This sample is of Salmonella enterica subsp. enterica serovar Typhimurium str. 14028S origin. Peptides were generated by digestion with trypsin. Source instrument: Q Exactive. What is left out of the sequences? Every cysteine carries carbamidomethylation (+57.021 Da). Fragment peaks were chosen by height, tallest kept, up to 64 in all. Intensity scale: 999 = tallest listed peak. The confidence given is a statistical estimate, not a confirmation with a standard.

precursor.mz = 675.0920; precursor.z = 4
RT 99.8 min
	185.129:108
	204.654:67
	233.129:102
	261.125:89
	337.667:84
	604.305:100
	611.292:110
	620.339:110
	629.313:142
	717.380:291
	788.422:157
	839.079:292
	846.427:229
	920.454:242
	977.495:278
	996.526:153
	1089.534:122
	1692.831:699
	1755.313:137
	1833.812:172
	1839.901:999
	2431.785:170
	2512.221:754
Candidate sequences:
  IAPYYHLFGSDELSQRSPVFQSR	60%
Fragment annotation: {"y16": 1839.901, "y15": 1692.831, "y12++": 717.380, "y16++": 920.454, "b2": 185.129, "PY-CO internal": 233.129, "PY internal": 261.125}